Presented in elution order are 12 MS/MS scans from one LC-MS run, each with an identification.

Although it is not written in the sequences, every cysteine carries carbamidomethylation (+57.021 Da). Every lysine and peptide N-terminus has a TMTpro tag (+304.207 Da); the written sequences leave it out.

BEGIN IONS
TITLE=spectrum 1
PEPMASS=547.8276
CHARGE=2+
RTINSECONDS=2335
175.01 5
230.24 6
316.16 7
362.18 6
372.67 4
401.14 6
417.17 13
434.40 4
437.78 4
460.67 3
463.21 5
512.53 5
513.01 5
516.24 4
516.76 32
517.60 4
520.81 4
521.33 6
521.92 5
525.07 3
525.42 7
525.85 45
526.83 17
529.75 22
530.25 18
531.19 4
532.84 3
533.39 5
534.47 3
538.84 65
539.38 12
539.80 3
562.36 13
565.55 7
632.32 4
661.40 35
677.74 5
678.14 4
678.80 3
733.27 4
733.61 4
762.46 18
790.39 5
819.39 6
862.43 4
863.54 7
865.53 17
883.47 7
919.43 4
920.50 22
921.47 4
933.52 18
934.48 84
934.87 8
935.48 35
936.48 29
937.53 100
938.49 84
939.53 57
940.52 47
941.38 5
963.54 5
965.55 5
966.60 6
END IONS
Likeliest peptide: GTVVTGTR
Probability correct: 99%
Chemical formula: C40[13C]7H84N12[15N]2O15; Theoretical neutral mass: 1093.6416 Da; Order taken from the database: none
Ion assignments: [(175.01, "y1"), (533.39, "y5"), (632.32, "y6"), (733.27, "y7"), (362.18, "b1"), (463.21, "b2"), (562.36, "b3"), (661.40, "b4"), (762.46, "b5"), (819.39, "b6"), (920.50, "b7"), (316.16, "y3-NH3"), (417.17, "y4-NH3"), (516.24, "y5-NH3"), (538.84, "precursor-H2O²⁺"), (921.47, "b7+i")]

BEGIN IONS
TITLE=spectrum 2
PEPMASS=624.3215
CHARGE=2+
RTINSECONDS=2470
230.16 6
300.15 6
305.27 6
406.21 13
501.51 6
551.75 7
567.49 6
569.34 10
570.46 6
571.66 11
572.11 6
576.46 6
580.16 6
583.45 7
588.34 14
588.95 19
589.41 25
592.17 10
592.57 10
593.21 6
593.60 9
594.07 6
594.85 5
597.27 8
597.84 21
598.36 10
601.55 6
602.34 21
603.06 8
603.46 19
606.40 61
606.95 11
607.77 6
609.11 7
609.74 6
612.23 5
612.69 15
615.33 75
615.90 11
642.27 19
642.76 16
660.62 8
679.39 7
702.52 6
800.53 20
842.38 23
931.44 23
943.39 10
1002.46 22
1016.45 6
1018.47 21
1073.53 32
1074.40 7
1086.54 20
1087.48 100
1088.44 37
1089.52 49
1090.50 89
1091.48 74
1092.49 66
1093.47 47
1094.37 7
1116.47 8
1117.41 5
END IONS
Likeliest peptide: TYSSGMAAR
Probability correct: 99%
Chemical formula: C46[13C]7H87N13[15N]2O17S; Theoretical neutral mass: 1246.6301 Da; Order taken from the database: S4-G5
Ion assignments: [(592.17, "y6"), (679.39, "y7"), (842.38, "y8"), (406.21, "b1"), (569.34, "b2"), (800.53, "b5"), (931.44, "b6"), (1002.46, "b7"), (1073.53, "b8"), (300.15, "y3-NH3"), (615.33, "precursor-H2O²⁺"), (1074.40, "b8+i")]

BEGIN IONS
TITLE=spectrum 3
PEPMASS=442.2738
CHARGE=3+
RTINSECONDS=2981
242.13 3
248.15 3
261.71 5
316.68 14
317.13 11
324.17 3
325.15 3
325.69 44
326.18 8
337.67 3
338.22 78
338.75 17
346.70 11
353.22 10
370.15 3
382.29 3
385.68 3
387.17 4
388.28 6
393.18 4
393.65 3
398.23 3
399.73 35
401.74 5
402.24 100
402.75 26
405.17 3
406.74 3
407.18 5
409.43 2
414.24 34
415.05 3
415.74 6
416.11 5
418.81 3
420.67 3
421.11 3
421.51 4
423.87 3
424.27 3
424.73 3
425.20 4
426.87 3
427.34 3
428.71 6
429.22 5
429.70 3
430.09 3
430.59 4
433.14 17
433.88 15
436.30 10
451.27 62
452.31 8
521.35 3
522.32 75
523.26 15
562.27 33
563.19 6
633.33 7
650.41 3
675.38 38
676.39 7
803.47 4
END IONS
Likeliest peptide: EAGLQAK
Probability correct: 95%
Chemical formula: C46[13C]14H103N11[15N]4O17; Theoretical neutral mass: 1323.8007 Da; Order taken from the database: E1-G3
Ion assignments: [(451.27, "y1"), (522.32, "y2"), (650.41, "y3"), (325.69, "y3²⁺"), (382.29, "y4²⁺"), (562.27, "b3"), (675.38, "b4"), (338.22, "b4²⁺"), (803.47, "b5"), (402.24, "b5²⁺"), (633.33, "y3-NH3"), (436.30, "precursor-H2O³⁺"), (452.31, "y1+i"), (523.26, "y2+i"), (563.19, "b3+i"), (676.39, "b4+i")]

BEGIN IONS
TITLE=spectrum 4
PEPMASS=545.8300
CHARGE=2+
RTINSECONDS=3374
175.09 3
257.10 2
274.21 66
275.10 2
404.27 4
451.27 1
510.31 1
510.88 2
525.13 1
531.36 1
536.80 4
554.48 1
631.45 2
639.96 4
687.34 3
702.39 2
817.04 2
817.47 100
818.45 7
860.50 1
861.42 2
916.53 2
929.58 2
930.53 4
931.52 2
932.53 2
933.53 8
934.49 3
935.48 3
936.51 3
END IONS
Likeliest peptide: VGGIADVR
Probability correct: 98%
Chemical formula: C41[13C]7H84N12[15N]2O14; Theoretical neutral mass: 1089.6467 Da; Order taken from the database: G2-A5
Ion assignments: [(175.09, "y1"), (274.21, "y2"), (687.34, "y7"), (404.27, "b1"), (702.39, "b5"), (817.47, "b6"), (916.53, "b7"), (257.10, "y2-NH3"), (536.80, "precursor-H2O²⁺"), (818.45, "b6+i")]

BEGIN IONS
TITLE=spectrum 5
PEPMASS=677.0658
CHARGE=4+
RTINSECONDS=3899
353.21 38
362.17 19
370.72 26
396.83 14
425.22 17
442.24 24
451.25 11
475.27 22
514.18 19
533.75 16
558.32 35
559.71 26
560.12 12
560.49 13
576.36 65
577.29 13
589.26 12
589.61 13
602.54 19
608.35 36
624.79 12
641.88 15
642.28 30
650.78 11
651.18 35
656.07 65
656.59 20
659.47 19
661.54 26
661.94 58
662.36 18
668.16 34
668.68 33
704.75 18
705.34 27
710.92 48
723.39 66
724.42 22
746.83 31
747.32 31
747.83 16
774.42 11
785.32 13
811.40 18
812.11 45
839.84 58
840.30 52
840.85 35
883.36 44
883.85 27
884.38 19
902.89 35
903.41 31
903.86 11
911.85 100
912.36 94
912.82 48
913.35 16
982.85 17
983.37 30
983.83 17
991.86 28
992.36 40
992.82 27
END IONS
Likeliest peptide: AVTFCGSGECTIHPGYTDICR
Probability correct: 99%
Chemical formula: C108[13C]7H178N30[15N]2O37S3; Theoretical neutral mass: 2704.2368 Da; Order taken from the database: A1-V2, G6-S7, C10-R21
Ion assignments: [(746.83, "y12²⁺"), (811.40, "y13²⁺"), (839.84, "y14²⁺"), (912.36, "y16²⁺"), (608.35, "y16³⁺"), (992.36, "y17²⁺"), (661.94, "y17³⁺"), (710.92, "y18³⁺"), (475.27, "b2"), (576.36, "b3"), (723.39, "b4"), (883.36, "b5 or y15²⁺"), (577.29, "b3+i"), (724.42, "b4+i")]

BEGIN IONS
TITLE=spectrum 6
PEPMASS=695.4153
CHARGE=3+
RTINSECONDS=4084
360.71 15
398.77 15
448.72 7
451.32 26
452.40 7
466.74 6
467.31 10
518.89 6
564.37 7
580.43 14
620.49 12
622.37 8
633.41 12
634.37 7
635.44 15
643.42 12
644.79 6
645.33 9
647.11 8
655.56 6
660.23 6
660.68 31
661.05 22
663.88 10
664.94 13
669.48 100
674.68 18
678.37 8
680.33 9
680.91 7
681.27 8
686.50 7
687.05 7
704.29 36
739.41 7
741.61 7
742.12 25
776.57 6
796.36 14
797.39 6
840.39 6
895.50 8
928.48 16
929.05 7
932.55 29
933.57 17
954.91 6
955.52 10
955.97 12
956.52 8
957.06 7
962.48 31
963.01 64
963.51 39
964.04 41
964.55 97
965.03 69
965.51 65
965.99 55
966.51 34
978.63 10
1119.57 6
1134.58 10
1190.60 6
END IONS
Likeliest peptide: TQVYVASVPDLKR
Probability correct: 90%
Chemical formula: C82[13C]14H160N20[15N]4O26; Theoretical neutral mass: 2083.2287 Da; Order taken from the database: T1-V3, A6-V8, P9-D10
Ion assignments: [(360.71, "y3²⁺"), (932.55, "y5"), (466.74, "y5²⁺"), (645.33, "y9²⁺"), (633.41, "b3"), (796.36, "b4"), (895.50, "b5"), (739.41, "b11²⁺"), (955.97, "b12²⁺"), (1134.58, "b8-H2O"), (797.39, "b4+i"), (933.57, "y5+i")]

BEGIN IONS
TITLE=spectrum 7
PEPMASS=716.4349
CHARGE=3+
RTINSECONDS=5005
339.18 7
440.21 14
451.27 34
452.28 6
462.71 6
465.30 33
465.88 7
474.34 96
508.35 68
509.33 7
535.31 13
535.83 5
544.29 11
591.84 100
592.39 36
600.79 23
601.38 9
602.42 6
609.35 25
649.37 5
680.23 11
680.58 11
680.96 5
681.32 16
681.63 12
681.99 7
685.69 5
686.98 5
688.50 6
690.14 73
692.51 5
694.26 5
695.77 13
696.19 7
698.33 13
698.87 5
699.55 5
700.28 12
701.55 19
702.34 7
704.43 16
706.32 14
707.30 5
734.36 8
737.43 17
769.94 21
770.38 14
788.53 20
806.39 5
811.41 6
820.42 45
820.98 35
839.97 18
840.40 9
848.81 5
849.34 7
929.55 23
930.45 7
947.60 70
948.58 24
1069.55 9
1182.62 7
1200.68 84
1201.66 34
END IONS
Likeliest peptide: VVVVSPDSIPLGATGK
Probability correct: 99%
Chemical formula: C85[13C]14H169N19[15N]4O28; Theoretical neutral mass: 2146.2859 Da; Order taken from the database: V1-V3, P6-S8
Ion assignments: [(451.27, "y1"), (508.35, "y2"), (609.35, "y3"), (737.43, "y5"), (947.60, "y7"), (474.34, "y7²⁺"), (680.58, "y11²⁺"), (602.42, "b3"), (701.55, "b4"), (788.53, "b5"), (544.29, "b8²⁺"), (1200.68, "b9"), (600.79, "b9²⁺"), (649.37, "b10²⁺"), (706.32, "b11²⁺"), (734.36, "b12²⁺"), (769.94, "b13²⁺"), (820.42, "b14²⁺"), (929.55, "y7-H2O"), (535.31, "b8-H2O²⁺"), (591.84, "b9-H2O²⁺"), (839.97, "b15-H2O²⁺"), (452.28, "y1+i"), (509.33, "y2+i"), (930.45, "y7-H2O+i"), (948.58, "y7+i"), (1201.66, "b9+i")]

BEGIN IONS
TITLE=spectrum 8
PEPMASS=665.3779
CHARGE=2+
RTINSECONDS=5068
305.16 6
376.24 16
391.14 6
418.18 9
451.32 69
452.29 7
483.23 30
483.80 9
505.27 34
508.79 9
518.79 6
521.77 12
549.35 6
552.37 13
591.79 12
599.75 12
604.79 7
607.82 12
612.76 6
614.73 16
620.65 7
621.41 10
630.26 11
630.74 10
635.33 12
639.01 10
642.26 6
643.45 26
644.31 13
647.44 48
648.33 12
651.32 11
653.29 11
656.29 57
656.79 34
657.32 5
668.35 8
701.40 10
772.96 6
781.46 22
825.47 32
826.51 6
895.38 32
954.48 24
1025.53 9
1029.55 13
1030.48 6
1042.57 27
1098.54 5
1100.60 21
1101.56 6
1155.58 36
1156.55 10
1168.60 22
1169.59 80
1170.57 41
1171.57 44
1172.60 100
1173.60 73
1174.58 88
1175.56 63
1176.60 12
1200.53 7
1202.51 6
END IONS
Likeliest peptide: AEYLNFLR
Probability correct: 99%
Chemical formula: C56[13C]7H97N13[15N]2O16; Theoretical neutral mass: 1328.7413 Da; Order taken from the database: none
Ion assignments: [(549.35, "y4"), (825.47, "y6"), (954.48, "y7"), (376.24, "b1"), (505.27, "b2"), (668.35, "b3"), (781.46, "b4"), (895.38, "b5"), (1042.57, "b6"), (1155.58, "b7"), (418.18, "y3-NH3"), (651.32, "b3-NH3"), (1025.53, "b6-NH3"), (656.29, "precursor-H2O²⁺"), (826.51, "y6+i"), (1156.55, "b7+i")]

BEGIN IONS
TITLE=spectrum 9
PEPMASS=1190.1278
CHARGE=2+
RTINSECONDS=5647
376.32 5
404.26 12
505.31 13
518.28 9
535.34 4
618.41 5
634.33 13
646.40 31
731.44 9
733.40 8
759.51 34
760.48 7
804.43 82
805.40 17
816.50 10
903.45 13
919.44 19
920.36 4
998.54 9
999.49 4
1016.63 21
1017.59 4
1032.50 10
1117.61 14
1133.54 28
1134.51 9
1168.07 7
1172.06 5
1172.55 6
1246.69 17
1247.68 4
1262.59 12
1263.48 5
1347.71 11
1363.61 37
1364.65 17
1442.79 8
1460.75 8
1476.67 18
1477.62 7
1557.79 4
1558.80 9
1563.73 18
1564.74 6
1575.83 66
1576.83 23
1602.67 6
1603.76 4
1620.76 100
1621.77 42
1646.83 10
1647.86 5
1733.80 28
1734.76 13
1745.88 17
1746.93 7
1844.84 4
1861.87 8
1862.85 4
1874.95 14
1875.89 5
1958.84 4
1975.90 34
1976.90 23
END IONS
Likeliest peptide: VNQIGSLTETLDAVEMAQR
Probability correct: 99%
Chemical formula: C94[13C]7H172N26[15N]2O35S; Theoretical neutral mass: 2378.2436 Da; Order taken from the database: M16-R19
Ion assignments: [(505.31, "y4"), (634.33, "y5"), (733.40, "y6"), (804.43, "y7"), (919.44, "y8"), (1032.50, "y9"), (1133.54, "y10"), (1262.59, "y11"), (1363.61, "y12"), (1476.67, "y13"), (1563.73, "y14"), (1620.76, "y15"), (1733.80, "y16"), (1861.87, "y17"), (1975.90, "y18"), (404.26, "b1"), (518.28, "b2"), (646.40, "b3"), (759.51, "b4"), (816.50, "b5"), (903.45, "b6"), (1016.63, "b7"), (1117.61, "b8"), (1246.69, "b9"), (1347.71, "b10"), (1460.75, "b11"), (1575.83, "b12"), (1646.83, "b13"), (1745.88, "b14"), (1874.95, "b15"), (1602.67, "y15-H2O"), (1844.84, "y17-NH3"), (1958.84, "y18-NH3"), (998.54, "b7-H2O"), (1442.79, "b11-H2O"), (1557.79, "b12-H2O"), (1558.80, "b12-NH3"), (376.32, "a1"), (618.41, "a3"), (731.44, "a4"), (760.48, "b4+i"), (805.40, "y7+i"), (920.36, "y8+i"), (1017.59, "b7+i"), (1134.51, "y10+i"), (1247.68, "b9+i"), (1263.48, "y11+i"), (1364.65, "y12+i"), (1477.62, "y13+i"), (1564.74, "y14+i"), (1576.83, "b12+i"), (1621.77, "y15+i"), (1647.86, "b13+i"), (1734.76, "y16+i"), (1746.93, "b14+i"), (1862.85, "y17+i"), (1875.89, "b15+i"), (1976.90, "y18+i")]

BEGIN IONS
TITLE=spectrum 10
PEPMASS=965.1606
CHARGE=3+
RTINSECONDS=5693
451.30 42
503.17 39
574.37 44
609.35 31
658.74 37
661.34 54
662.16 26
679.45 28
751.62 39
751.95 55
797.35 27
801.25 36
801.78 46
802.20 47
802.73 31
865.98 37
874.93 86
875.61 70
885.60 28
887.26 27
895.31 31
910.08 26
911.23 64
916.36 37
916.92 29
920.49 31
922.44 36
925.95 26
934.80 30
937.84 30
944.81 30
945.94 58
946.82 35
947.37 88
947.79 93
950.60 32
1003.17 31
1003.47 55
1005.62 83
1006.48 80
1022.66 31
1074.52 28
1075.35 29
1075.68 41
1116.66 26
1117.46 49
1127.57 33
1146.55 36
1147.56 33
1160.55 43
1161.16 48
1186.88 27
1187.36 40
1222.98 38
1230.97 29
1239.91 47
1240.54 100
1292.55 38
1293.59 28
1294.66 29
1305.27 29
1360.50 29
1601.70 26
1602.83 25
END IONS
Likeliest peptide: QLLDACPDVDAVFAANDLSASGALR
Probability correct: 90%
Chemical formula: C118[13C]7H202N32[15N]2O42S; Theoretical neutral mass: 2892.4612 Da; Order taken from the database: Q1-C6, P7-V12, D17-L18, G22-L24
Ion assignments: [(503.17, "y5"), (574.37, "y6"), (661.34, "y7"), (1003.47, "y10"), (1074.52, "y11"), (1292.55, "y13"), (944.81, "y19²⁺"), (1005.62, "b6"), (1601.70, "b12"), (801.78, "b12²⁺"), (874.93, "b13²⁺"), (945.94, "b15²⁺"), (1003.17, "b16²⁺"), (1160.55, "b19²⁺"), (1239.91, "b21²⁺"), (1360.50, "b24²⁺"), (1294.66, "b23-H2O²⁺"), (1230.97, "y24²⁺ or b21-H2O²⁺"), (662.16, "y7+i"), (1293.59, "y13+i"), (1602.83, "b12+i")]

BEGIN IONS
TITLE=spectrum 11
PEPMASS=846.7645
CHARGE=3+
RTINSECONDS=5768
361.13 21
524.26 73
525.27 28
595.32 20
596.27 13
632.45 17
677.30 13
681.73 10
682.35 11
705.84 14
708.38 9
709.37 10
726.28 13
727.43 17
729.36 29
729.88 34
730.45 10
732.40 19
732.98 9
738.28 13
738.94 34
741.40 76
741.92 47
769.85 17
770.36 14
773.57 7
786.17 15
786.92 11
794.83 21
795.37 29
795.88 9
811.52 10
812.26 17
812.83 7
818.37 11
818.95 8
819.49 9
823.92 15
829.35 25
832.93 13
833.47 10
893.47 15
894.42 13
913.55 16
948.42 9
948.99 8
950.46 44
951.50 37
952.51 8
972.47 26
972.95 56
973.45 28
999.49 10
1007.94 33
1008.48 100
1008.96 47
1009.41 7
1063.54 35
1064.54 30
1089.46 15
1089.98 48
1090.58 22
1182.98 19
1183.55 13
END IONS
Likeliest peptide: DVLGSGDDPDSLLGGQLAYWR
Probability correct: 99%
Chemical formula: C106[13C]7H173N27[15N]2O37; Theoretical neutral mass: 2537.2723 Da; Order taken from the database: D1-G6, D8-S11, G15-Q16, W20-R21
Ion assignments: [(361.13, "y2"), (524.26, "y3"), (595.32, "y4"), (708.38, "y5"), (893.47, "y7"), (950.46, "y8"), (833.47, "b6"), (948.42, "b7"), (681.73, "b11²⁺"), (794.83, "b13²⁺"), (972.95, "b17²⁺"), (1008.48, "b18²⁺"), (1089.98, "b19²⁺"), (632.45, "y11²⁺ or b3"), (729.36, "b12-H2O²⁺ or y13-H2O²⁺"), (738.28, "y13²⁺ or b12²⁺"), (1063.54, "y9 or b8"), (525.27, "y3+i")]

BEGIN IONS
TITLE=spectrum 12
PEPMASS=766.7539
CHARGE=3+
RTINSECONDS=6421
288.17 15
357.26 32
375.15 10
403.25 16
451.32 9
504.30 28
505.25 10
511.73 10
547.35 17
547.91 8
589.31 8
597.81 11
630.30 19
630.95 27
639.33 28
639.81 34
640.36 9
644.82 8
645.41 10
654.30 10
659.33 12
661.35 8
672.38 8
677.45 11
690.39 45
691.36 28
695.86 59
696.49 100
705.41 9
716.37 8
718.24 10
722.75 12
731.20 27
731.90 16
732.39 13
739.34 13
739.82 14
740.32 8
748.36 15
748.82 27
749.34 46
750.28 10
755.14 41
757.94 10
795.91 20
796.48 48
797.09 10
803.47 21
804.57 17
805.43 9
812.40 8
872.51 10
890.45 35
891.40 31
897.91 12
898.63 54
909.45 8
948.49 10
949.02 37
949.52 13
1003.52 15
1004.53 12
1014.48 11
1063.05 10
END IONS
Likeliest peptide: TTETTALATTLSLWTDLR
Probability correct: 99%
Chemical formula: C95[13C]7H169N23[15N]2O34; Theoretical neutral mass: 2297.2439 Da; Order taken from the database: T1-T5, L7-T9
Ion assignments: [(288.17, "y2"), (403.25, "y3"), (504.30, "y4"), (690.39, "y5"), (803.47, "y6"), (890.45, "y7"), (1003.52, "y8"), (731.20, "y13²⁺"), (909.45, "b6"), (597.81, "b9²⁺"), (748.36, "b12²⁺"), (897.91, "b14²⁺"), (948.49, "b15²⁺"), (1063.05, "b17²⁺"), (672.38, "y5-H2O"), (872.51, "y7-H2O"), (639.33, "y11²⁺ or b10-H2O²⁺"), (695.86, "y12²⁺ or b11-H2O²⁺"), (505.25, "y4+i")]

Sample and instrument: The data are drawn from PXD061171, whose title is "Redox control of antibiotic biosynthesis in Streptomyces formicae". Species sampled: Streptomyces formicae. The sample: material: whole-cell biomass; medium: SFM agar; time: 5 days growth. Protease for the digest: trypsin. Note that the data were acquired on Orbitrap Eclipse with CID fragmentation. Fragment tolerance: 0.5 m/z.